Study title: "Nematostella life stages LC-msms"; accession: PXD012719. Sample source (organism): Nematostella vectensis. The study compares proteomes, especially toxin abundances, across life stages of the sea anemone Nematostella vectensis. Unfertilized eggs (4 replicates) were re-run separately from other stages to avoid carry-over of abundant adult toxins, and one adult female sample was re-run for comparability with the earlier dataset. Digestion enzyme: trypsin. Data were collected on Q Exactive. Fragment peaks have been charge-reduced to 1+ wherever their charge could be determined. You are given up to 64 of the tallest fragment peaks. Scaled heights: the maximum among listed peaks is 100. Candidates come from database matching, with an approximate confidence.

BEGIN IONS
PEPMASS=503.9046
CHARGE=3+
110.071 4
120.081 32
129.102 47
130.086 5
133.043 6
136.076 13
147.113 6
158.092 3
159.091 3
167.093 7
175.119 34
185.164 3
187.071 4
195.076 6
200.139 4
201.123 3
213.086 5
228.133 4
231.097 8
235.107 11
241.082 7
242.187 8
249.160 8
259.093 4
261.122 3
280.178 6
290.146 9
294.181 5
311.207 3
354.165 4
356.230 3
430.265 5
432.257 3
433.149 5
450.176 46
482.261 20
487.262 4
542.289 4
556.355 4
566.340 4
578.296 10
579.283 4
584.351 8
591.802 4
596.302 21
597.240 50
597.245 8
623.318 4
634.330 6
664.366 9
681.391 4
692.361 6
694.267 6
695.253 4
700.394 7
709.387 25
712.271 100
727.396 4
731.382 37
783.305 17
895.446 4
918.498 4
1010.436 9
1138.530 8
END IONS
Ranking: {"EELKNLADFC(cam)DR": "secure"}
Precursor error: -0.6 ppm; Explained intensity: 56%; Organism: Nematostella vectensis; Precursor neutral mass: 1508.692 Da
Peak labels: Imm-F 120.081, Imm-C(cam) 133.043, y1-NH3+ 158.092, y1+ 175.119, int(AD) 187.071, int(NL-CO) 200.139, int(NL) 228.133, a2+ 231.097, b2-H2O+ 241.082, int(LK) 242.187, b2+ 259.093, y2+ 290.146, b3-H2O+ 354.165, int(LKN) 356.230, y3-NH3+ 433.149, y3+ 450.176, b4-H2O+ 482.261, b5-H2O+ 596.302, y4+ 597.245, y5-H2O+ 694.267, b6-H2O+ 709.387, y5+ 712.271, b6+ 727.396, y6+ 783.305, b8-H2O+ 895.446, y8+ 1010.436, y9+ 1138.530